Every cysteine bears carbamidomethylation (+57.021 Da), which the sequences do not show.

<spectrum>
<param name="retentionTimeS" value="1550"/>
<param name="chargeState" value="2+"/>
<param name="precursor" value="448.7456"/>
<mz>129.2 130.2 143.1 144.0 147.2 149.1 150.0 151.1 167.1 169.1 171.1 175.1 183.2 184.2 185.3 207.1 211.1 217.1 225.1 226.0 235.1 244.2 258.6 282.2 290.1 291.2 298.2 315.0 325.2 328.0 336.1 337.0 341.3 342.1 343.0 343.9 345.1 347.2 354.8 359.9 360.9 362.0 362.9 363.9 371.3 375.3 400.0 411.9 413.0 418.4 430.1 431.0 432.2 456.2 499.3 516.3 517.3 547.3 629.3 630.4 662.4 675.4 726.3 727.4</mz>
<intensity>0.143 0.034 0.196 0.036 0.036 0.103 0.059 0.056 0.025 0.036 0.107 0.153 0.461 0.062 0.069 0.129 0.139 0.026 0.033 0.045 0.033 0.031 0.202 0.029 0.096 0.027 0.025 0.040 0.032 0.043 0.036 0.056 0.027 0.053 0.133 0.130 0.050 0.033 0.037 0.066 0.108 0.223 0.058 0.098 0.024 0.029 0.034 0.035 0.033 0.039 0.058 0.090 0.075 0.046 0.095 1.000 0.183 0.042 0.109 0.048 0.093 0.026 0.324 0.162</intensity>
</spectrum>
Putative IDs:
- VAPLPEDR (prob. 0.99)
Calculated monoisotopic mass: 895.4763 Da
Error: +0.4 ppm
Backbone bonds with an ion: 5 of 7
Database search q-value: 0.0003
Measured neutral mass: 895.477 Da
Stretches of unproven order: V1-A2, P5-E6
Peak labels:
  175.1 y1
  290.1 y2
  516.3 y4
  258.6 y4(2+)
  629.3 y5
  726.3 y6
  363.9 y6(2+)
  171.1 b2
  143.1 a2
  517.3 y4 M+1
  630.4 y5 M+1
  727.4 y6 M+1

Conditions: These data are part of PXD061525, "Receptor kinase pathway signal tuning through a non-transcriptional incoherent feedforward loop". Sample origin: Arabidopsis thaliana. Experimental condition: treatment: CLE45 peptide; material: seedlings; dose: 20 nM; time: 2 h treatment; extract: anti-GFP immunoprecipitate, MAKR5 gel band 60-100 kDa. The sample was digested using trypsin. Spectra from Orbitrap Fusion. Fragment masses are of low resolution, good to about 0.5 m/z.